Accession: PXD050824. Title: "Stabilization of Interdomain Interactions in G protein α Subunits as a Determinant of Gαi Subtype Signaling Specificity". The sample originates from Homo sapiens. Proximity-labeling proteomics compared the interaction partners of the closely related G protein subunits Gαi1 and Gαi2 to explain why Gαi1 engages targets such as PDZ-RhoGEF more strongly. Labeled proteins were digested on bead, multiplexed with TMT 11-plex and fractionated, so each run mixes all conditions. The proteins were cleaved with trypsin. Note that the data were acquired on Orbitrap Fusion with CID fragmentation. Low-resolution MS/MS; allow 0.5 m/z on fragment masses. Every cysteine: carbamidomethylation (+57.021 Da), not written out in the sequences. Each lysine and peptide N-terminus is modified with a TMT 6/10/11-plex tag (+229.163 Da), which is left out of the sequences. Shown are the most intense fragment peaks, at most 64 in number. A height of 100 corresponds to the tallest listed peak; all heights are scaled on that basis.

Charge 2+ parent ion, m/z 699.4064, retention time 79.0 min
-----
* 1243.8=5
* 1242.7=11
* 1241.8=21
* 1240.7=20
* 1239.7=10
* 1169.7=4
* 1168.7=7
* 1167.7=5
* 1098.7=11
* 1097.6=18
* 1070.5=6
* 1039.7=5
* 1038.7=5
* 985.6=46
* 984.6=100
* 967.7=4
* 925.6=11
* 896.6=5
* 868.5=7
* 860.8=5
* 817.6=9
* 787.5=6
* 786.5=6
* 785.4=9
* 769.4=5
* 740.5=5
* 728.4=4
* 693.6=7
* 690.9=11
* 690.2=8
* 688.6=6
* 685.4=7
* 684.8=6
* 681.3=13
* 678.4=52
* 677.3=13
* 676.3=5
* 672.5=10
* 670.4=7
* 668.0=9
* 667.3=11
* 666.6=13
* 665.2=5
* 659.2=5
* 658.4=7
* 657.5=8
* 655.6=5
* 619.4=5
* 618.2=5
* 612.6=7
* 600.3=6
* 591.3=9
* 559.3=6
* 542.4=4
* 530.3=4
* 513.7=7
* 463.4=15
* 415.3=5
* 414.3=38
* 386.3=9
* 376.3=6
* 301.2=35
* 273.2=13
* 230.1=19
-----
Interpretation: ALPTQQGLQGR - 99%
Chemical formula: C57[13C]4H105N18[15N]O18; Intensity explained: 41%; Bond coverage: 6 of 10; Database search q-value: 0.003; Order not fixed by the main ion series: P3-Q5, Q9-R11
Ions assigned: a1 (273.2), b1 (301.2), a2 (386.3), b2 (414.3), b2 isotope (415.3), y5 (530.3), b5 (740.5), y7-NH3 (769.4), b6 (868.5), b7 (925.6), y9 (984.6), y9 isotope (985.6), b8 (1038.7), y10 (1097.6), y10 isotope (1098.7)